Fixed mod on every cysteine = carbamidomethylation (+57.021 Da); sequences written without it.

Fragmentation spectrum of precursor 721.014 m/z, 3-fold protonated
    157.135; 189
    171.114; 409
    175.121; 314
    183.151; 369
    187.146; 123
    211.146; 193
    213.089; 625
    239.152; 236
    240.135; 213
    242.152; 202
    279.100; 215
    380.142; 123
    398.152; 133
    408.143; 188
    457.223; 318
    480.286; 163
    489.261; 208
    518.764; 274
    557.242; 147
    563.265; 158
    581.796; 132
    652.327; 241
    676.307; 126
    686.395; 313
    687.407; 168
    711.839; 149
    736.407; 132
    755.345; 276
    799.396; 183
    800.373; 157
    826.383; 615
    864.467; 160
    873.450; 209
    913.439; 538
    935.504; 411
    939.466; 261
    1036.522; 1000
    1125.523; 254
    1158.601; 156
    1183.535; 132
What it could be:
* ITHHYFNPDPLACDFSVK, 99%
Modified residues: only the fixed ones; Formula: C99H141N25O28S; Theoretical neutral mass: 2160.0099 Da; Bond coverage: 9 of 17; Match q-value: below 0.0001; Measured neutral mass: 2160.020 Da; Order taken from the database: I1-H4, P8-D9, C13-D14, F15-K18
Explained peaks: 1036.522 -> y9; 213.089 -> int PD; 826.383 -> y7; 913.439 -> b7; 183.151 -> int PL-CO; 457.223 -> b7++; 755.345 -> y6; 518.764 -> y9++; 939.466 -> y8; 1125.523 -> b9; 652.327 -> b5; 489.261 -> b4; 211.146 -> int PL; 799.396 -> b6; 480.286 -> y4; 563.265 -> b9++; 557.242 -> int PLACD; 187.146 -> a2
Further peaks fit a co-eluting peptide: YDEVAQTLEFAR (2+, m/z 721.35): 175.121 -> y1; 279.100 -> b2; 408.143 -> b3; 736.407 -> y6; 864.467 -> y7; 935.504 -> y8

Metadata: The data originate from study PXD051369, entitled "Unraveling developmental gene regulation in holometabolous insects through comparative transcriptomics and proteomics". In terms of species, the sample is from Bombyx mori. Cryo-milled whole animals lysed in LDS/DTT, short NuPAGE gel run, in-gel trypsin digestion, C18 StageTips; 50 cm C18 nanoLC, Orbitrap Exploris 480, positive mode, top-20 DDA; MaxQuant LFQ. Recorded for this sample: material: whole animal; time: egg, freshly laid (white); stage: egg. Protease used: trypsin. Setup: Orbitrap Exploris 480, HCD.